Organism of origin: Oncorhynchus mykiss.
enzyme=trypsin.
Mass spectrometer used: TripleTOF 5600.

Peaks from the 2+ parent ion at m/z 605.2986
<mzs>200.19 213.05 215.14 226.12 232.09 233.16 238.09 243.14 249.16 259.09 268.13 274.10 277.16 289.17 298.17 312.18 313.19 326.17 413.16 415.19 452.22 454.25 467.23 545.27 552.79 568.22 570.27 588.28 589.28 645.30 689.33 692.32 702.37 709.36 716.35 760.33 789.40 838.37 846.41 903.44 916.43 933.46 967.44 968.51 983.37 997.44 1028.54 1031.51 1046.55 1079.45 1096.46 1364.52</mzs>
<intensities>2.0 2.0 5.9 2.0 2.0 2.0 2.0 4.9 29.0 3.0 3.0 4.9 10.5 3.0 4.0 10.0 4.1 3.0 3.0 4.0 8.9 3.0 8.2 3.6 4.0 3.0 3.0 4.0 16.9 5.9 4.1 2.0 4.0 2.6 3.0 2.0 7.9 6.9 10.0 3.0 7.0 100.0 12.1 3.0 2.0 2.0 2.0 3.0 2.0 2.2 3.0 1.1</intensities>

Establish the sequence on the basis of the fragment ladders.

Precursor at m/z 605.2986 and 2+, hence neutral mass 1208.583 Da.

y ladder (C-terminus first), start = water + proton (19.018):
y? 452.22: +433.20 = a gap (residues unknown)
y? 589.28: +137.06 = H
y? 702.37: +113.09 = L/I
y? 789.40: +87.03 = S
y? 846.41: +57.01 = G
y? 933.46: +87.05 = S
y? 1046.55: +113.09 = L/I
Gap between the last y ion and the whole peptide (MH+): 163.04 = Y

Reading, N- to C-terminus: YLSGSLH{433.20} (unresolved stretches are given as masses). Any L could be I.

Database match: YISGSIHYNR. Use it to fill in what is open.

YNR weighs 433.207, for the gap of 433.20.
Whole peptide: calculated 1208.594 Da, measured 1208.583.

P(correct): 90%
Assigned peaks: {"int. SGS": 232.09, "a2": 249.16, "b2": 277.16, "y3": 452.22, "y8++": 467.23, "y4": 589.28, "y5": 702.37, "y6": 789.40, "y7": 846.41, "b8-H2O": 903.44, "y8-NH3": 916.43, "y8": 933.46, "y9-H2O": 1028.54, "y9": 1046.55}